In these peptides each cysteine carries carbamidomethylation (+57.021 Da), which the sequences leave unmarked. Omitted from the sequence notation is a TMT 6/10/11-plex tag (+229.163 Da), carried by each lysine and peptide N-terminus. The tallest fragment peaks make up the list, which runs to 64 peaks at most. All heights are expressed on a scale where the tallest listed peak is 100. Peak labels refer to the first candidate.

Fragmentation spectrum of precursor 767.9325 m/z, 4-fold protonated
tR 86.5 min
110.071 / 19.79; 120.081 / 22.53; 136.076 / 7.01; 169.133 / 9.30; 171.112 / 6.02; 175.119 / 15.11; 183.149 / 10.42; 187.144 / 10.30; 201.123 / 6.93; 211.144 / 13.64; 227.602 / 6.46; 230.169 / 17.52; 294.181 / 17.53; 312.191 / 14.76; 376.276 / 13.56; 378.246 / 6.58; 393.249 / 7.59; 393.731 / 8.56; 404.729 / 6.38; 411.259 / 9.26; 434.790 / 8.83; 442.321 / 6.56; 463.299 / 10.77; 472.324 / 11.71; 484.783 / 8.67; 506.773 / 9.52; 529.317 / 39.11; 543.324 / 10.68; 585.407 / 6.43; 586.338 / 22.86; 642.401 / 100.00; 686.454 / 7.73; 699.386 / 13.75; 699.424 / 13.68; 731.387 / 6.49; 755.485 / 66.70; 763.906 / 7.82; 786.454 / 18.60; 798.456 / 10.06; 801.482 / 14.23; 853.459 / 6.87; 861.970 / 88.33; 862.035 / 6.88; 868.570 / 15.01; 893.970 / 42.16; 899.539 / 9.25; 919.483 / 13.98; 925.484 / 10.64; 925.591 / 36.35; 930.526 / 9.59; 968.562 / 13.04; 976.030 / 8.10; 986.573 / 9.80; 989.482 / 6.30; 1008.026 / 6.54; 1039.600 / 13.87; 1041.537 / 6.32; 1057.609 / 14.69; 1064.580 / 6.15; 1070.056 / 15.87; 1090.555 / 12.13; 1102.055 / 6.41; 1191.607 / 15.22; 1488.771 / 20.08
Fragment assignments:
175.119,y1
472.324,y4
585.407,y5
686.454,y6
801.482,y7
930.526,y8
1090.555,y9
1191.607,y10
1488.771,y13
586.338,b3
699.424,b4
786.454,b5
899.539,b6
986.573,b7
1057.609,b8
968.562,b7-H2O
1039.600,b8-H2O
294.181,int. PLT-H2O
312.191,int. PLT
411.259,int. PLTV
230.169,whole tag
Ranking: {"VQELSLSAPLTVLPTVTCEDTIAILR": "very strong"}
Theoretical neutral mass: 3067.7042 Da
Precursor mass error: -1.1 ppm
Explained intensity: 28%
Backbone bonds with an ion: 15 of 25
From protein: Cystathionine beta-synthase (Cbs, Q91WT9)

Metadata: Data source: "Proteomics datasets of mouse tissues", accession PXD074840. The specimen is from Mus musculus. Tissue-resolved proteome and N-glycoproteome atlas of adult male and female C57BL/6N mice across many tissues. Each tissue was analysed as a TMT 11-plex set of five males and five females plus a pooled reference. Digestion: trypsin. Measured on Orbitrap Exploris 240 (HCD).